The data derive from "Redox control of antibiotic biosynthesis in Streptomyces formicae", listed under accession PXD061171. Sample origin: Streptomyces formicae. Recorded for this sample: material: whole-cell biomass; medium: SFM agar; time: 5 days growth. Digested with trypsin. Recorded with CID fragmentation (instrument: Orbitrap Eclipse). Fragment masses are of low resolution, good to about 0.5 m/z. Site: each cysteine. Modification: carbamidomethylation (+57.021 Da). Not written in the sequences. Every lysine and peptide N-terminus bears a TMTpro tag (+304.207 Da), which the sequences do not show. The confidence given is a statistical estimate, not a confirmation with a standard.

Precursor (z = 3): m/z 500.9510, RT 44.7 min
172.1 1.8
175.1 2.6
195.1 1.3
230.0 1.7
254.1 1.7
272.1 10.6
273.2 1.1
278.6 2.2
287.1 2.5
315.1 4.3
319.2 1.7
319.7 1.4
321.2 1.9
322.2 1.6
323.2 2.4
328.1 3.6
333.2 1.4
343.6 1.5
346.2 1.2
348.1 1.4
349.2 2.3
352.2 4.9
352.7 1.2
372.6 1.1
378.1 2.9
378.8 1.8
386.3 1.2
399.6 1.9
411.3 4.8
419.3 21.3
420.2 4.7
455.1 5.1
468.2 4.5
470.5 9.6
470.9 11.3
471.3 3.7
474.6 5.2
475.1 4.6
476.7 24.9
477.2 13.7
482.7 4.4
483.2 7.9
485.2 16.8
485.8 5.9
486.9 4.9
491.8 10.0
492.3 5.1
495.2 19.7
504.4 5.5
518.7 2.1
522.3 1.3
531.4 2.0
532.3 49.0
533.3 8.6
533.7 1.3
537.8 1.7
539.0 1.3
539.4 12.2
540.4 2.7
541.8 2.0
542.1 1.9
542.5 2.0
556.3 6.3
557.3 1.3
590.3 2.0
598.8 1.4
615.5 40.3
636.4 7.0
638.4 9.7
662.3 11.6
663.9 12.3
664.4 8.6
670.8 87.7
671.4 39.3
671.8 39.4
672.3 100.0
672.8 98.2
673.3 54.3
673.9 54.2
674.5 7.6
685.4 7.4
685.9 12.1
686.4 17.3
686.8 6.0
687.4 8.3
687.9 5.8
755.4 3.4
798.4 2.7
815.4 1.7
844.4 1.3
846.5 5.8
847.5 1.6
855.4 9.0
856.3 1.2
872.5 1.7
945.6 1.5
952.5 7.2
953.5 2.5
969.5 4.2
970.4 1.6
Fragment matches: 175.1: y1, 272.1: y2, 556.3: y4, 278.6: y4^2, 328.1: y5^2, 969.5: y8, 485.2: y8^2, 541.8: y9^2, 419.3: b1, 532.3: b2, 686.4: b4, 846.5: b5, 615.5: b8^2, 663.9: b9^2, 411.3: y3-17, 539.4: y4-17, 638.4: y5-17, 798.4: y6-17, 855.4: y7-17, 504.4: a2, 476.7: y8-17^2 or y8-18^2, 495.2: precursor-18^3, 420.2: b1 isotope, 533.3: b2 isotope, 540.4: y4-17 isotope, 557.3: y4 isotope, 847.5: b5 isotope, 856.3: y7-17 isotope, 970.4: y8 isotope
Proposed peptide: NIPGCVQRPR (0.99)
Molecular formula: C57[13C]7H110N20[15N]2O17S
Calculated mass: 1499.8316 Da
Precursor mass error: -0.3 ppm
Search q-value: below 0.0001
Organism: Streptomyces formicae
Observed mass: 1499.831 Da
Order not shown by the fragments: P3-G4, Q7-R8